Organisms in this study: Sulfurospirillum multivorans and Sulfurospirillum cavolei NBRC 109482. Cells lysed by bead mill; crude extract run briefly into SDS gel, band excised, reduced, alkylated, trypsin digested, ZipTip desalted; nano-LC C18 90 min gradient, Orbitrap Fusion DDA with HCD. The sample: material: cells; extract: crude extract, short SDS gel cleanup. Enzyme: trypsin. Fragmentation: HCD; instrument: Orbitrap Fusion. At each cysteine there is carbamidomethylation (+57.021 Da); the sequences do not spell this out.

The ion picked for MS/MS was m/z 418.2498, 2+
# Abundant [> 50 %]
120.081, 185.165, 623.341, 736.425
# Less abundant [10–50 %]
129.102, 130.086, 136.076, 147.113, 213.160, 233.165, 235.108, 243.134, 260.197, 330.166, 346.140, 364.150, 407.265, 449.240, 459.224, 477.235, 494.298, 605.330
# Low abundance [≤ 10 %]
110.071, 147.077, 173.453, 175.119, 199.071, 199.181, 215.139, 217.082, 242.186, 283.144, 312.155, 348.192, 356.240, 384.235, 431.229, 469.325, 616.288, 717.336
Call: VLESFLK
Confidence: 0.70
Runners-up: VLESFIK, probability 0.30
Peak assignments for the leading candidate: 120.08 = Imm-F, 129.10 = y1-18, 130.09 = y1-17, 147.11 = y1, 185.17 = a2, 199.07 = internal-ES-18, 213.16 = b2, 215.14 = internal-LE-28, 217.08 = internal-ES, 235.11 = internal-SF, 242.19 = y2-18, 243.13 = internal-LE, 260.20 = y2, 312.16 = internal-LES-18, 330.17 = internal-LES, 346.14 = internal-ESF-18, 348.19 = internal-SFL, 364.15 = internal-ESF, 407.27 = y3, 477.24 = internal-LESF, 494.30 = y4, 605.33 = y5-18, 623.34 = y5, 736.43 = y6